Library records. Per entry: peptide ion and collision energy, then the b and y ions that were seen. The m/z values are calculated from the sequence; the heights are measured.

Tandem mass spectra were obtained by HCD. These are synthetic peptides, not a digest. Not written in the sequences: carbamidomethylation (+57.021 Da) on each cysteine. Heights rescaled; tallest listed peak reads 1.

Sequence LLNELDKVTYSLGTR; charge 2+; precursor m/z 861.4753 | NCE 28
175.119, 0.10 <y1>
227.175, 0.18 <b2>
276.167, 0.02 <y2>
333.188, 0.14 <y3>
341.218, 0.18 <b3>
446.272, 0.08 <y4>
470.261, 0.39 <b4>
512.793, 0.03 <y9(2+)>
533.304, 0.23 <y5>
583.345, 0.11 <b5>
626.848, 0.06 <y11(2+)>
691.370, 0.15 <y12(2+)>
696.367, 0.23 <y6>
698.372, 0.18 <b6>
748.391, 1.00 <y13(2+)>
797.415, 0.85 <y7>
804.933, 0.29 <y14(2+)>
826.467, 0.11 <b7>
896.484, 0.66 <y8>
925.535, 0.29 <b8>
1024.579, 0.50 <y9>
1026.583, 0.07 <b9>
1139.605, 0.71 <y10>
1189.646, 0.03 <b10>
1252.690, 0.32 <y11>
1381.732, 0.11 <y12>
1495.775, 0.15 <y13>
1547.832, 0.02 <b14>

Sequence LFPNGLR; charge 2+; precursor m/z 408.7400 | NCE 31
175.119, 0.11 <y1>
261.160, 0.07 <b2>
278.664, 0.40 <y5(2+)>
345.224, 0.08 <y3>
352.198, 0.02 <y6(2+)>
459.267, 0.21 <y4>
556.320, 1.00 <y5>
642.361, 0.12 <b6>
703.389, 0.05 <y6>

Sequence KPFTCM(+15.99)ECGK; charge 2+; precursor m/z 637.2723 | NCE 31
147.113, 0.10 <y1>
204.134, 0.13 <y2>
226.155, 0.23 <b2>
364.165, 0.12 <y3>
373.223, 0.08 <b3>
573.225, 1.00 <y9(2+)>
800.274, 0.09 <y6>
901.321, 0.42 <y7>
910.380, 0.10 <b7>
1048.390, 0.36 <y8>
1145.442, 0.72 <y9>

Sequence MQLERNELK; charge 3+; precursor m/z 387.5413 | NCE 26
147.113, 0.41 <y1>
260.106, 0.17 <b2>
260.197, 0.40 <y2>
330.195, 0.07 <y5(2+)>
394.717, 0.12 <y6(2+)>
451.259, 1.00 <y7(2+)>
515.288, 0.87 <y8(2+)>
659.383, 0.03 <y5>
788.426, 0.09 <y6>
901.420, 0.06 <b7>

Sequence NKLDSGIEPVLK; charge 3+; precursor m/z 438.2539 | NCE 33
147.113, 0.46 <y1>
228.663, 0.19 <y4(2+)>
243.145, 0.10 <b2>
260.197, 0.77 <y2>
308.158, 0.08 <b6(2+)>
356.229, 0.06 <b3>
359.265, 0.15 <y3>
456.318, 1.00 <y4>
471.256, 0.09 <b4>
558.288, 0.06 <b5>
585.361, 0.36 <y5>
615.310, 0.68 <b6>
698.445, 0.06 <y6>
728.394, 0.16 <b7>
755.466, 0.04 <y7>
842.498, 0.01 <y8>
857.436, 0.02 <b8>
957.525, 0.01 <y9>
1053.557, 0.01 <b10>

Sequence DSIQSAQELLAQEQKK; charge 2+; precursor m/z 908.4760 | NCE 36
203.066, 0.26 <b2>
275.208, 0.28 <y2>
316.150, 0.25 <b3>
403.266, 0.22 <y3>
444.209, 0.07 <b4>
531.241, 0.07 <b5>
532.309, 0.35 <y4>
602.278, 0.07 <b6>
643.359, 0.33 <y11(2+)>
660.367, 0.31 <y5>
686.875, 0.09 <y12(2+)>
731.405, 1.00 <y6>
844.489, 0.62 <y7>
859.379, 0.08 <b8>
957.573, 0.52 <y8>
1086.615, 0.40 <y9>
1214.674, 0.26 <y10>
1285.711, 0.25 <y11>
1372.743, 0.50 <y12>

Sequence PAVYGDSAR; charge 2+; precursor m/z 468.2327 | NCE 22
169.097, 1.00 <b2>
175.119, 0.09 <y1>
246.156, 0.03 <y2>
268.166, 0.72 <b3>
333.188, 0.13 <y3>
431.229, 0.14 <b4>
448.215, 0.10 <y4>
505.237, 0.55 <y5>
603.277, 0.06 <b6>
668.300, 1.00 <y6>
767.368, 0.85 <y7>
838.405, 0.33 <y8>